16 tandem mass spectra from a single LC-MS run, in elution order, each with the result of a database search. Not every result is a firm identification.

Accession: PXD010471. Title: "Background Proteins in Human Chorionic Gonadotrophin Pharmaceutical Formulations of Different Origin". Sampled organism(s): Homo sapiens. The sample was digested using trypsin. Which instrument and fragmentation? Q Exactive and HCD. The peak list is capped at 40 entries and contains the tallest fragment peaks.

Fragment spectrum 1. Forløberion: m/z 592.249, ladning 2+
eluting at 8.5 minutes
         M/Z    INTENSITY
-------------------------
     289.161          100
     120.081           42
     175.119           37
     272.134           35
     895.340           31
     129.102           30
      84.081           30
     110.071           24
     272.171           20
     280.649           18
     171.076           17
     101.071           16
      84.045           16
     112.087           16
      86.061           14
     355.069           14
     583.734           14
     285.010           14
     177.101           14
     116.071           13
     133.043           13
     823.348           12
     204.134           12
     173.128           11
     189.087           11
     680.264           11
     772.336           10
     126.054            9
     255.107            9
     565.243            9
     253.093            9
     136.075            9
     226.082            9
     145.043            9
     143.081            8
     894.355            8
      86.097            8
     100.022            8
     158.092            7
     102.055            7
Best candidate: CSGFNDRDNR
Probability: 0.55
Assigned peaks: y2 289.161; imm F 120.081; y1 175.119; y2-NH3 272.134; b8 895.340; imm R-NH3 112.087; p-NH3²⁺ 583.734; y6-NH3 772.336; y1-NH3 158.092

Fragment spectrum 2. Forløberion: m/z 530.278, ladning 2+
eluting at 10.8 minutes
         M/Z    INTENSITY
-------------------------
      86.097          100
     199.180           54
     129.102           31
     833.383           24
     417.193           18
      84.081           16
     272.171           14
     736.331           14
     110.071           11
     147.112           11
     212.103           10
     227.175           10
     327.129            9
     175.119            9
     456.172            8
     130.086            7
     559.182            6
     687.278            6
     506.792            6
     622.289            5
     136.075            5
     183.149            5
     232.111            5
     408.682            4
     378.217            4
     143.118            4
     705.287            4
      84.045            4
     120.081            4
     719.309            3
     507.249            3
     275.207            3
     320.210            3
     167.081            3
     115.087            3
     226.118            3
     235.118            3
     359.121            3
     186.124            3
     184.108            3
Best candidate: ILPNDECKK
Probability: 0.99
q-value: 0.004
Assigned peaks: imm L/I 86.097; a2 199.180; y1-H2O 129.102; y7 833.383; y7²⁺ 417.193; imm K-NH3 84.081; y6 736.331; y1 147.112; int PN 212.103; b2 227.175; int PND 327.129; int PNDE 456.172; y1-NH3 130.086; int PNDEC 559.182; int PNDECK 687.278; y5 622.289; int CK 232.111; y7-NH3²⁺ 408.682; y3 378.217; imm E-H2O 84.045; y6-NH3 719.309; y2 275.207; int NDE 359.121; int PN-CO 184.108

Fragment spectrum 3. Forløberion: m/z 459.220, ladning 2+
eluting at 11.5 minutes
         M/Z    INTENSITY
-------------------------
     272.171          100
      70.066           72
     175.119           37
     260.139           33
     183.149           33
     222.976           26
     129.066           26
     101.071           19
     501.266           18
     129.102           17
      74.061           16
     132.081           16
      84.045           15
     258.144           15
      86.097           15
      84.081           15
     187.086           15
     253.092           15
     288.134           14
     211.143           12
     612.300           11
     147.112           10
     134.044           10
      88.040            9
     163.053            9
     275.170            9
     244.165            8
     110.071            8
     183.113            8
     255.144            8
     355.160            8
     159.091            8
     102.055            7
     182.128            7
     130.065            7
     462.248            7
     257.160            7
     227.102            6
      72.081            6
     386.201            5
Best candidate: TWEPEQK
Probability: 0.80
Assigned peaks: imm P 70.066; a2 260.139; imm Q 101.071; y4 501.266; y1-H2O 129.102; a1 74.061; imm E-H2O 84.045; y2-NH3 258.144; imm K-NH3 84.081; b2 288.134; y5-H2O 612.300; y1 147.112; y2 275.170; int PEQ 355.160; imm W 159.091; imm E 102.055; y2-H2O 257.160; y3-H2O 386.201

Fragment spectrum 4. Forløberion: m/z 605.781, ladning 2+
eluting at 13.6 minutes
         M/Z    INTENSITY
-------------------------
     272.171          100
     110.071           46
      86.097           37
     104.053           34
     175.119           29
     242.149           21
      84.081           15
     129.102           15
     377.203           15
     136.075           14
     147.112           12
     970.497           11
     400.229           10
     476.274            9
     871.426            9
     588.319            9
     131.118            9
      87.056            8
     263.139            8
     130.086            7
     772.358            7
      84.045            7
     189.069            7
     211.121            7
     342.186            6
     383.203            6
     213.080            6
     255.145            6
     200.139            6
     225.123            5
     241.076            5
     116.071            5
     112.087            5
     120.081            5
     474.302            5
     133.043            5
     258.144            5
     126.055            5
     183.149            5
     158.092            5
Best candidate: MGNGNNFVTEK
Probability: 0.85
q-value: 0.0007
Assigned peaks: imm M 104.053; imm K-NH3 84.081; y1-H2O 129.102; y3 377.203; y1 147.112; y4 476.274; imm N 87.056; y1-NH3 130.086; imm E-H2O 84.045; b2 189.069; imm F 120.081; y2-H2O 258.144

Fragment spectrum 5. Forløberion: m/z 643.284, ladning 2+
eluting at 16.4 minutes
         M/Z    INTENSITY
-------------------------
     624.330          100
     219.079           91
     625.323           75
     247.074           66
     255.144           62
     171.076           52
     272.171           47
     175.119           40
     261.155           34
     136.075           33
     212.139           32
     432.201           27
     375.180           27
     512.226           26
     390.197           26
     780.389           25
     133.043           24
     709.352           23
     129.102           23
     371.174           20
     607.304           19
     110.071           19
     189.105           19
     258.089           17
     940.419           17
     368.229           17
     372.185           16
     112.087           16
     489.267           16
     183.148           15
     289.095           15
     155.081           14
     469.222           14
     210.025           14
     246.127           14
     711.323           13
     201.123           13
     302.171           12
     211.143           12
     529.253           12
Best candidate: DMVC(cam)AGYVEGGK
Probability: 0.99
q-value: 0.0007
Assigned peaks: a2 219.079; b2 247.074; y3 261.155; imm Y 136.075; y4 390.197; y8 780.389; imm C(cam) 133.043; y7 709.352; y1-H2O 129.102; y9 940.419; y4-H2O 372.185; y5 489.267; int C(cam)AG 289.095

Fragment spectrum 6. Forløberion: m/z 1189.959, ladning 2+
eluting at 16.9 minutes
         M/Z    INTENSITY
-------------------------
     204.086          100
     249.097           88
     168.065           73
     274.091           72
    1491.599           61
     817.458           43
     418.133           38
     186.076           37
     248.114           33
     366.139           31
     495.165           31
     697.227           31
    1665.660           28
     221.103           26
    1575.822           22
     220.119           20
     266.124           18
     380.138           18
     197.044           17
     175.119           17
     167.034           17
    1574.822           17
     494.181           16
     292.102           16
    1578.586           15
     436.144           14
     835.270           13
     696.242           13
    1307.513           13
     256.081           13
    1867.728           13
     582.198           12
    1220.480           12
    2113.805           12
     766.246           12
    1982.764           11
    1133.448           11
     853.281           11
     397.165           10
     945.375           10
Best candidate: QHMDSDSSPSSSSTYCNQMMR
Probability: 0.99
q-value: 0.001
Assigned peaks: b2-NH3 249.097; y13 1491.599; b2-H2O 248.114; b4-NH3 495.165; b6-NH3 697.227; y15 1665.660; b2 266.124; b3-NH3 380.138; y1 175.119; b4-H2O 494.181; b6-H2O 696.242; y11 1307.513; y17 1867.728; b5-NH3 582.198; y10 1220.480; y19 2113.805; y18 1982.764; y9 1133.448; b3 397.165; y7 945.375

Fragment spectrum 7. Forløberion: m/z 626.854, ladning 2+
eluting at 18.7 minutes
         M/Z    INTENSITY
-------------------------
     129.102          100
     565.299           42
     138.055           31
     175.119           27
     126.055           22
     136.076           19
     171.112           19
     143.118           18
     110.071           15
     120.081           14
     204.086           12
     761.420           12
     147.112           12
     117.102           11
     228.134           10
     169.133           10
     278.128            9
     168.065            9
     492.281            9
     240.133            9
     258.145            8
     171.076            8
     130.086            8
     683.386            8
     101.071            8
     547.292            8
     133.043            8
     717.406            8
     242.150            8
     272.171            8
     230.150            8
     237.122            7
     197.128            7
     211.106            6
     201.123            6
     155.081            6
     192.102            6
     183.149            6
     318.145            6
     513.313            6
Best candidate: YTKVPVPGYTK
Probability: 0.70
Assigned peaks: y1-H2O 129.102; y5 565.299; imm Y 136.076; y7 761.420; y1 147.112; b4 492.281; y1-NH3 130.086; y5-H2O 547.292; y2-H2O 230.150; a2 237.122; int PGY 318.145

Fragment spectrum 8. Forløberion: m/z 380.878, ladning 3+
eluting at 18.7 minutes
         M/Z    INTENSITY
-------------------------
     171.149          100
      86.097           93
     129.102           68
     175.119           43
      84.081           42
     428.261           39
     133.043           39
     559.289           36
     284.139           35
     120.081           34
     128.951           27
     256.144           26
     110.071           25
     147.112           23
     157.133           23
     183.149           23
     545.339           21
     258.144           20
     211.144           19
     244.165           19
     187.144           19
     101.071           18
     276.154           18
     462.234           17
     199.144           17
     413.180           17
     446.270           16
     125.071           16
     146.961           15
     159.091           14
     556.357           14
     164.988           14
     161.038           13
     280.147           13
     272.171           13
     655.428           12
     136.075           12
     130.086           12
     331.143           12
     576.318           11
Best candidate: C(cam)DPLVKPVGR
Probability: 0.80
Assigned peaks: imm L/I 86.097; y1 175.119; imm K-NH3 84.081; y4 428.261; a1 133.043; y5 556.357; y6 655.428

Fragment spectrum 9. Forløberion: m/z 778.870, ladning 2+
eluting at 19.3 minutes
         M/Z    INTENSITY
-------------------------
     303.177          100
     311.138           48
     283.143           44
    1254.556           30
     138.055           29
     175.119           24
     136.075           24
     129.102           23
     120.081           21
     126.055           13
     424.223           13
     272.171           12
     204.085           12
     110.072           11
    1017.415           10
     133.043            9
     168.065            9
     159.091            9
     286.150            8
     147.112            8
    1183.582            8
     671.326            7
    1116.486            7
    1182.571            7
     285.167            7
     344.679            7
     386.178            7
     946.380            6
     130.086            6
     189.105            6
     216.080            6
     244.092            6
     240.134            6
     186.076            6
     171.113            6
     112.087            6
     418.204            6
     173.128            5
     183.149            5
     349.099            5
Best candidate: FYIVAC(cam)DNRDQR
Probability: 0.90
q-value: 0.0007
Assigned peaks: y2 303.177; b2 311.138; a2 283.143; b10 1254.556; y1 175.119; imm Y 136.075; imm F 120.081; b3 424.223; y8-NH3 1017.415; imm C(cam) 133.043; y2-NH3 286.150; y5-NH3 671.326; y9-NH3 1116.486; y2-H2O 285.167; int DNR 386.178; y7-NH3 946.380; int DQ 244.092; int VA 171.113; imm R-NH3 112.087; y3 418.204

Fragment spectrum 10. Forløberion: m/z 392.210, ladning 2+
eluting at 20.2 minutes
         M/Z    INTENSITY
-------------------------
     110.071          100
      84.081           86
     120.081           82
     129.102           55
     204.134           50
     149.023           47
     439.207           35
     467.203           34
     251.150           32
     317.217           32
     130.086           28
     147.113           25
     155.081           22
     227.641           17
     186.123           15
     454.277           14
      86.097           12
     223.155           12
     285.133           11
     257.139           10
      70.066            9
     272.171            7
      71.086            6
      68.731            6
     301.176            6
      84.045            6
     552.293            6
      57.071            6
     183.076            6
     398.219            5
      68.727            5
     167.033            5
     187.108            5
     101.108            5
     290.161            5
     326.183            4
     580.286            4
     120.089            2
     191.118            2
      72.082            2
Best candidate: no confident match

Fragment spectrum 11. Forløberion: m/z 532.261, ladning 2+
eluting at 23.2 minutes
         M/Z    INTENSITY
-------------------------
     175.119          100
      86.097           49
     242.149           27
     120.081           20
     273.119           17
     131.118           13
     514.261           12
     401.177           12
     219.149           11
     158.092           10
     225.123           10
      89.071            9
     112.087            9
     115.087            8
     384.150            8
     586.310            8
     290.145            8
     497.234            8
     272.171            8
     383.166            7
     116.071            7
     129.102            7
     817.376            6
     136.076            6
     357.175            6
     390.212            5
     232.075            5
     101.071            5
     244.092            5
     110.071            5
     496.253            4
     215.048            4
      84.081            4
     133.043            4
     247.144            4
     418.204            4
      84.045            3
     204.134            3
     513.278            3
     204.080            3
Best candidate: not identified

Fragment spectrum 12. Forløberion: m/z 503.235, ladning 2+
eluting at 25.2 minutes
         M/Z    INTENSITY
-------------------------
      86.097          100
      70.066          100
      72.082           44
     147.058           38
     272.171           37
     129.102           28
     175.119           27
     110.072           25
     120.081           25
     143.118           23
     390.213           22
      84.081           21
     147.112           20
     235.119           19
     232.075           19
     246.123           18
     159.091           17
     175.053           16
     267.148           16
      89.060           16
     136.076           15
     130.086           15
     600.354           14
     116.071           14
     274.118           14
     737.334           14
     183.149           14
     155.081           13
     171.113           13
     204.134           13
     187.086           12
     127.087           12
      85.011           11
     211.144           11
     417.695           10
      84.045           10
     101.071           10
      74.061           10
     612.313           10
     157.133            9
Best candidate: ACGACPLWGK
Probability: 0.99
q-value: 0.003
Assigned peaks: imm L/I 86.097; imm P 70.066; a2 147.058; y1-H2O 129.102; y3 390.213; imm K-NH3 84.081; y1 147.112; b3 232.075; imm W 159.091; b2 175.053; y1-NH3 130.086; y5 600.354; int PL-CO 183.149; y2 204.134; int PL 211.144

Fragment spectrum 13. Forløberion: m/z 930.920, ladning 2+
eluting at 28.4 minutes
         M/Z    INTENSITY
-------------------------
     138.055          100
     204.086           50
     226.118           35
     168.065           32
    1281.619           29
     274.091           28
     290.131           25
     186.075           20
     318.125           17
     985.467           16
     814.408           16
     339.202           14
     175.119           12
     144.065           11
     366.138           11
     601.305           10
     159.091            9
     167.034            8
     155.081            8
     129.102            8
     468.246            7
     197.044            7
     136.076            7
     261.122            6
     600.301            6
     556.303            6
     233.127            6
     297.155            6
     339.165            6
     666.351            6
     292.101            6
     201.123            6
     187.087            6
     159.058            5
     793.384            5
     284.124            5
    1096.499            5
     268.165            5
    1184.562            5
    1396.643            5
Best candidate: MWFDPAQGNPNEEVAR
Probability: 0.90
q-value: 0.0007
Assigned peaks: y12 1281.619; a2 290.131; b2 318.125; y9 985.467; y7 814.408; y1 175.119; imm W 159.091; int PAQ 297.155; int DPA 284.124; y10-NH3 1096.499; y11 1184.562; y13 1396.643

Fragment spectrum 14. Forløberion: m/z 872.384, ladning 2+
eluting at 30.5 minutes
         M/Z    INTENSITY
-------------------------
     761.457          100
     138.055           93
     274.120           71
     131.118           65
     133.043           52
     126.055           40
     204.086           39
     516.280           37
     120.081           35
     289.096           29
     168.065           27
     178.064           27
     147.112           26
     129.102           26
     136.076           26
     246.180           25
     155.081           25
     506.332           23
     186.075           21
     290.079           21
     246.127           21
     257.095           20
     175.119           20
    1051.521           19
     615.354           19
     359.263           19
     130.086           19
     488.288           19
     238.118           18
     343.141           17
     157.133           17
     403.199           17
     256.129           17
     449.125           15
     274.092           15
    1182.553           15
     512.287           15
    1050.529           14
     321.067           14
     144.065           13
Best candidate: no confident match

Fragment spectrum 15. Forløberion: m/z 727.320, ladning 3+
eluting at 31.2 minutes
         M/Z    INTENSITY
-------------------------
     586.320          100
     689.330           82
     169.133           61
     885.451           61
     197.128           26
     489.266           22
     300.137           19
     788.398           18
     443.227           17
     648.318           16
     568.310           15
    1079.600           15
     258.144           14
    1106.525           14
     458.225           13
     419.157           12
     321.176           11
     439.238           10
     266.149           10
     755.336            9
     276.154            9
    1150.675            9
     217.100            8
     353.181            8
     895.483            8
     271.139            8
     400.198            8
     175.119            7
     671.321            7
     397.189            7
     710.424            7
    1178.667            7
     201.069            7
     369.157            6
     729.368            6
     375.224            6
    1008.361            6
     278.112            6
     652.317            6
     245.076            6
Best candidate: LCSDIDECEMGVPVCPPASSK
Probability: 0.90
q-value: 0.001
Assigned peaks: y6 586.320; y7 689.330; int VP-CO 169.133; y9 885.451; int VP 197.128; y5 489.266; int PVC 300.137; y8 788.398; y9²⁺ 443.227; y6-H2O 568.310; b4 419.157; y3 321.176; int PPA 266.149; b2 217.100; int PPAS 353.181; y7-H2O 671.321; int PVCP 397.189; int CP 201.069; int CPPA 369.157; b9 1008.361; int DE 245.076

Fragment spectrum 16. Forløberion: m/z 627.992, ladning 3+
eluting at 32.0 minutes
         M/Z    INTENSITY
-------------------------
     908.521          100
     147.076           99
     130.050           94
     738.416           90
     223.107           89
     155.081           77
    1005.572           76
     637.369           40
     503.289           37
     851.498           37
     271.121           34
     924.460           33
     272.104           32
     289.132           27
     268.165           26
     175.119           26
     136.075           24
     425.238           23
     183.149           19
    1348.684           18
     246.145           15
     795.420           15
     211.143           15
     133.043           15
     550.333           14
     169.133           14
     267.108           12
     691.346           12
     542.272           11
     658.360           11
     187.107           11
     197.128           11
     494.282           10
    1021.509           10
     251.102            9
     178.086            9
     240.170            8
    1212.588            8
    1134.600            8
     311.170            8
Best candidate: C(cam)KPVNTFVHEPLVDVQ
Probability: 0.85
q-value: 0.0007
Assigned peaks: y1 147.076; y1-NH3 130.050; b2-H2O 271.121; b2-NH3 272.104; b2 289.132; int PLVD 425.238; y2 246.145; a1 133.043; b9²⁺ 542.272; b10 1212.588; int PVN 311.170